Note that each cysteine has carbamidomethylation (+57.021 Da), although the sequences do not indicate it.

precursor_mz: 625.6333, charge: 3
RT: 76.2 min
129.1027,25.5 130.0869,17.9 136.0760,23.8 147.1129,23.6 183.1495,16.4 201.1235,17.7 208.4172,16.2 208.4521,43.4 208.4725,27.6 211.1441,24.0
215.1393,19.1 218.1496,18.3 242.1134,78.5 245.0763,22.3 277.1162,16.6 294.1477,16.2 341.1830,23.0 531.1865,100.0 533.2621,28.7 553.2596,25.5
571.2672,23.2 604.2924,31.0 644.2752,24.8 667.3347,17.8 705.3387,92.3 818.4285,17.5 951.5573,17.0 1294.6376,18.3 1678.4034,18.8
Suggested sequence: [Acetyl]-AQVTELEDELTAAEDAK
Conf.: 0.85
PTMs: acetylation on the N-terminus
Chemical formula: C78H127N19O34
Calculated monoisotopic mass: 1873.8793 Da
Share of listed intensity explained: 57%
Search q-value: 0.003
Measured neutral mass: 1873.878 Da
Fragment annotation:
- 129.1027: y1-H2O
- 130.0869: y1-NH3
- 147.1129: y1
- 201.1235: y2-NH3
- 215.1393: LT internal
- 218.1496: y2
- 242.1134: b2
- 245.0763: ED internal
- 341.1830: b3
- 533.2621: y5
- 553.2596: b5-H2O
- 571.2672: b5
- 604.2924: y6
- 667.3347: b6-NH3
- 705.3387: y7
- 818.4285: y8

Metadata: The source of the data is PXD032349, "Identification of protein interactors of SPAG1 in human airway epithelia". The sample material stems from Homo sapiens. The sample was digested using trypsin. The instrument in this experiment was Q Exactive HF; ions were fragmented by HCD.